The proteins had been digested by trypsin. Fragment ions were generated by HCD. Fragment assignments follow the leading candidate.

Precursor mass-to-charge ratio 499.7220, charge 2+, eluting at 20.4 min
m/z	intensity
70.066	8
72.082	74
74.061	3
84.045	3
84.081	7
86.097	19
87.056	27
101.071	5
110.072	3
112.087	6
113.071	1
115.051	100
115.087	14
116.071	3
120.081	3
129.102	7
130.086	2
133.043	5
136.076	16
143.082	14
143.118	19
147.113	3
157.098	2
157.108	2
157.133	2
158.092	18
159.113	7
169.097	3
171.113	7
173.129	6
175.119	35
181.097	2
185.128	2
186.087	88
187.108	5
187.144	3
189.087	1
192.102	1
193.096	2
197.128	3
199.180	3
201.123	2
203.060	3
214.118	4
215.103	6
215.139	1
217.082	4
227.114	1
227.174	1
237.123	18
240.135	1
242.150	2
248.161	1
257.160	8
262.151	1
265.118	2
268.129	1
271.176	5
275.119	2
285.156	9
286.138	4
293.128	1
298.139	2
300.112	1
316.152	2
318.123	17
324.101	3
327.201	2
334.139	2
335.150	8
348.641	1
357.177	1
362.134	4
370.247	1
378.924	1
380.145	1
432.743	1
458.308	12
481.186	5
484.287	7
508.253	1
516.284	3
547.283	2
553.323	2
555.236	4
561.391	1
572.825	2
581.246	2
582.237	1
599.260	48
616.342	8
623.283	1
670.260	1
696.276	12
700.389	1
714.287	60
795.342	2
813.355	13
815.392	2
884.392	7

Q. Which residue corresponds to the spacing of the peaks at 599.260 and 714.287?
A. The gap is 115.027, which matches aspartate (D), residue mass 115.027.

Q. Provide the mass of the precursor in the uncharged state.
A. Using (m/z − 1.00728) × 2, the mass is 997.429 Da.

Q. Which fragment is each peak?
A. [(175.119, "y1"), (335.150, "y2"), (599.260, "y4"), (714.287, "y5"), (813.355, "y6"), (884.392, "y7"), (115.051, "b1"), (186.087, "b2"), (285.156, "b3"), (157.108, "y1-H2O"), (318.123, "y2-NH3"), (481.186, "y3-NH3"), (581.246, "y4-H2O"), (582.237, "y4-NH3"), (696.276, "y5-H2O"), (348.641, "y5-H2O²⁺"), (795.342, "y6-H2O"), (87.056, "a1"), (158.092, "a2"), (257.160, "a3"), (143.118, "int(AV-CO)"), (171.113, "int(AV)"), (187.108, "int(VD-CO)"), (189.087, "int(DT-CO)"), (215.103, "int(VD)"), (217.082, "int(DT)"), (237.123, "int(TY-CO)"), (265.118, "int(TY)"), (286.138, "int(AVD)"), (298.139, "int(VDT-H2O)"), (316.152, "int(VDT)"), (324.101, "int(YC(+57.02))"), (362.134, "int(DTY-H2O)"), (380.145, "int(DTY)"), (72.082, "imm. V"), (74.061, "imm. T"), (112.087, "imm. R-NH3"), (133.043, "imm. C(cam)"), (136.076, "imm. Y")]

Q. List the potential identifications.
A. (+43.01)-AAVDTYC(+57.02)R
Estimated probability: 0.99

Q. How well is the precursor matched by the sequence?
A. Calculation gives m/z 499.7216, hence an error of +0.7 ppm.